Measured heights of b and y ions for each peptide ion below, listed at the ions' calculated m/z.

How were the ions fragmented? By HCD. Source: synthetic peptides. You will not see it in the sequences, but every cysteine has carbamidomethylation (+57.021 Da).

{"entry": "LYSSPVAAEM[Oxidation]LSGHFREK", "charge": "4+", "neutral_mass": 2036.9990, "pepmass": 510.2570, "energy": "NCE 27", "peak_mz": [881.433,860.437,837.917,794.401,773.405,745.875,718.377,716.384,696.340,660.822,647.340,625.303,579.325,560.782,558.947,548.271,529.936,487.264,464.563,451.219,440.884,430.722,417.205,364.187,277.155,276.155,147.113], "intensity": [20,30,20,100,30,80,40,40,999,430,70,270,20,170,30,150,320,60,70,90,80,40,20,20,90,10,40], "label": ["y16(2+)","y7","y15(2+)","y14(2+)","y6","y13(2+)","b7","y5","y12(2+)","y11(2+)","b6","y10(2+)","y4","y9(2+)","y15(3+)","b5","y14(3+)","y8(2+)","y12(3+)","b4","y11(3+)","y7(2+)","y10(3+)","b3","b2","y2","y1"]}

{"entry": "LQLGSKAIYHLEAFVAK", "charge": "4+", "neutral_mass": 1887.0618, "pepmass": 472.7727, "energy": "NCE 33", "peak_mz": [1077.573,974.567,914.509,871.485,777.451,767.425,712.898,695.398,677.380,664.366,631.351,595.832,592.333,556.317,549.647,539.290,535.324,511.952,492.945,464.287,463.934,457.758,355.234,317.218,268.166,242.150,218.150,147.113], "intensity": [100,40,190,80,599,260,160,150,120,519,410,150,410,110,390,260,310,270,30,170,20,430,50,270,80,739,879,999], "label": ["y9","b9","y8","b16(2+)","y7","y14(2+)","b13(2+)","y12(2+)","b12(2+)","y6","y11(2+)","y10(2+)","y16(3+)","b10(2+)","y15(3+)","y9(2+)","y5","y14(3+)","y13(3+)","y4","y12(3+)","y8(2+)","b3","y3","y5(2+)","b2","y2","y1"]}

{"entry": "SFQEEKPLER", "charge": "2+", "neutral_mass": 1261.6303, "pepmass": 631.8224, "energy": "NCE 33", "peak_mz": [1088.526,1028.537,900.479,771.436,642.393,621.251,588.306,514.772,514.298,492.209,450.743,417.246,363.166,321.700,304.162,235.108,175.119], "intensity": [20,350,719,500,470,60,200,390,999,130,30,40,190,20,40,270,290], "label": ["b9","y8","y7","y6","y5","b5","y9(2+)","y8(2+)","y4","b4","y7(2+)","y3","b3","y5(2+)","y2","b2","y1"]}

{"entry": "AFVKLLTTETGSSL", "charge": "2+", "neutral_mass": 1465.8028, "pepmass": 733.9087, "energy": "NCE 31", "peak_mz": [1248.705,1161.651,1149.636,1104.630,1003.582,874.540,795.373,773.492,694.325,672.444,624.845,593.278,581.329,559.360,552.819,502.295,464.235,363.187,318.181,306.166,219.134,219.113,132.102], "intensity": [110,60,70,80,220,150,70,250,80,619,20,70,40,440,120,80,290,70,230,150,999,549,260], "label": ["y12","b11","y11","b10","b9","b8","y8","b7","y7","b6","b12(2+)","y6","b11(2+)","b5","b10(2+)","b9(2+)","y5","y4","b3","y3","y2","b2","y1"]}

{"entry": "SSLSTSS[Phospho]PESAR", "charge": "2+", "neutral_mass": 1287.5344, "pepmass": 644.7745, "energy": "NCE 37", "peak_mz": [1001.394,914.362,813.314,559.283,462.231,375.187,333.188,288.155,246.156,175.119,175.071], "intensity": [180,50,100,999,50,40,230,100,80,230,270], "label": ["y9","y8","y7","y5","y4","b4","y3","b3","y2","y1","b2"]}

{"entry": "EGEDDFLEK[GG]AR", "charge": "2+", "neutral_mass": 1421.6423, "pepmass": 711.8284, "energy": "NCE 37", "peak_mz": [1293.607,1236.585,1107.543,992.516,877.489,806.320,730.421,617.337,546.168,488.294,431.141,316.114,246.156,187.071,175.119], "intensity": [40,50,360,350,649,10,999,949,40,509,40,30,270,170,300], "label": ["y10","y9","y8","y7","y6","b7","y5","y4","b5","y3","b4","b3","y2","b2","y1"]}

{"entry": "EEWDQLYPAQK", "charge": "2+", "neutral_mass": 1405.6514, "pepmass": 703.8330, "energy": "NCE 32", "peak_mz": [1148.573,962.494,847.467,801.341,719.409,688.257,606.325,560.199,445.172,443.261,346.208,275.171,259.092,147.113], "intensity": [70,170,90,20,140,10,310,20,10,999,90,90,100,50], "label": ["y9","y8","y7","b6","y6","b5","y5","b4","b3","y4","y3","y2","b2","y1"]}